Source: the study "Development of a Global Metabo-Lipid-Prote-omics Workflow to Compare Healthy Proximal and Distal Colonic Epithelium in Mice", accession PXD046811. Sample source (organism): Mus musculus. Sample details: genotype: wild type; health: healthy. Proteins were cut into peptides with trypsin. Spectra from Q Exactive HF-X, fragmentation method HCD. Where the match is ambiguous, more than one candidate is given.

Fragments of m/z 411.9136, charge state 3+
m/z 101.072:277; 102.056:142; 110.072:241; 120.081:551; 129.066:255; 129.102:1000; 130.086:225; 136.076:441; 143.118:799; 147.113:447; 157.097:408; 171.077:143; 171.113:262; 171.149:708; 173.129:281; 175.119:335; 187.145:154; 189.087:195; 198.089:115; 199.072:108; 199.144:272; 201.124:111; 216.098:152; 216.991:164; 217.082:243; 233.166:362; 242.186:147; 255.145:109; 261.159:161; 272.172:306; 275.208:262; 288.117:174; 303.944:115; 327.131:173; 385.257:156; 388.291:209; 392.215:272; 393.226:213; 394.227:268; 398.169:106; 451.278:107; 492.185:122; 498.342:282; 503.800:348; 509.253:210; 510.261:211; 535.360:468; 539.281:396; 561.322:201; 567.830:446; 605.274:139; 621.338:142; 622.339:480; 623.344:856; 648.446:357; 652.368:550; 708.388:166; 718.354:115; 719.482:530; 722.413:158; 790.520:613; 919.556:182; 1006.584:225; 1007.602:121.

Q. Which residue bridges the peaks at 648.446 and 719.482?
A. Here the gap is 71.036, a match for alanine (A) with its residue mass of 71.037.

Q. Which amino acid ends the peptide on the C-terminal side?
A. Lysine, written K.

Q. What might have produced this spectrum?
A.
* VGASEAALFLKK | 0.99

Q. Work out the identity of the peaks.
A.
| m/z | ion |
|---|---|
| 129.102 | a2 |
| 790.520 | y7 |
| 120.081 | F immonium |
| 719.482 | y6 |
| 535.360 | y4 |
| 147.113 | y1 |
| 567.830 | y11 2+ |
| 157.097 | b2 |
| 648.446 | y5 |
| 503.800 | y9 2+ |
| 275.208 | y2 |
| 130.086 | y1-NH3 |
| 1006.584 | y9 |
| 388.291 | y3 |
| 919.556 | y8 |
| 288.117 | int(ASE) |
| 216.098 | int(GAS) |
| 102.056 | E immonium |
| 198.089 | int(GAS-H2O) |
| 451.278 | y8-H2O 2+ |

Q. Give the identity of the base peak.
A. Ion: a2. m/z: 129.102. Corresponds to the first 2 residues (VG), charge 1+, minus CO.